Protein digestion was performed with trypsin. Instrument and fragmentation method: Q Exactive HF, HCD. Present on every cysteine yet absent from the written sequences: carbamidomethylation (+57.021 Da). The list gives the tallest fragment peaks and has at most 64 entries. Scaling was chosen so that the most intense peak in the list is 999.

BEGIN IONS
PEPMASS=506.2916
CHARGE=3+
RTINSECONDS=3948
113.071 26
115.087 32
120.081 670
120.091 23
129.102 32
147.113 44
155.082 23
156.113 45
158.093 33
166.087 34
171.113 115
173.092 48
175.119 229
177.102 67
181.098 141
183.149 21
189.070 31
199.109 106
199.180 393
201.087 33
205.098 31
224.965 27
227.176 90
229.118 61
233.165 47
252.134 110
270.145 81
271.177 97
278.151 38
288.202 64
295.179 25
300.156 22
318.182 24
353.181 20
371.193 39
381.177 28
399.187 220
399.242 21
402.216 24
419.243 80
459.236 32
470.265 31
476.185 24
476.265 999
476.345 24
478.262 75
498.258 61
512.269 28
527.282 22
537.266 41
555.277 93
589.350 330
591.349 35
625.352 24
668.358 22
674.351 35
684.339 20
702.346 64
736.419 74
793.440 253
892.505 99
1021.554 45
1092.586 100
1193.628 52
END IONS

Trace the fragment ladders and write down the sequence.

The precursor at m/z 506.2916, charge 3+, has a neutral mass of 1515.853 Da.

The y ions, taken from the C-terminus, build up from water plus a proton (19.018):
y1 175.119: +156.101 = R
y2 288.202: +113.083 = L/I
y3 419.243: +131.041 = M
y4 476.265: +57.022 = G
y5 589.350: +113.085 = L/I
y6 736.419: +147.069 = F
y7 793.440: +57.021 = G
y8 892.505: +99.065 = V
y9 1021.554: +129.049 = E
y10 1092.586: +71.032 = A
y11 1193.628: +101.042 = T
How far from the last y ion to MH+? 323.23 = an unresolved gap

The b ions, taken from the N-terminus, build up from a proton (1.007):
b2 227.176: +226.169 = possibly L/I + L/I
b 625.352: +398.176 = an unresolved gap

Between the cleavages of b 227.176 and y 1193.628, by the precursor mass: 97.06 = P

Sequence with mass gaps: [226.169 Da]PTAEVGFLGMLR. L is written for L/I.

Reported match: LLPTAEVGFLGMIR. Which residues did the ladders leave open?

LL weighs 226.168, for the gap of 226.169.
Calculated mass 1515.848 Da; observed 1515.853 Da.

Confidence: 0.99
Assignments:
476.265  y4
120.081  immonium F
199.180  a2
589.350  y5
793.440  y7
175.119  y1
399.187  internal PTAE
181.098  internal PT-H2O
171.113  internal LG
252.134  internal PTA-H2O
199.109  internal PT
1092.586  y10
892.505  y8
271.177  y2-NH3
555.277  internal PTAEVG
227.176  b2
270.145  internal PTA
419.243  y3
736.419  y6
177.102  internal GF-CO
288.202  y2
498.258  internal PTAEV
229.118  internal EV
1193.628  y11
173.092  internal TA
1021.554  y9
158.093  y1-NH3
201.087  internal AE
459.236  y4-NH3
205.098  internal GF
189.070  internal GM
295.179  y5++
625.352  b6
318.182  internal GFL
402.216  y3-NH3
155.082  internal TA-H2O
300.156  internal AEV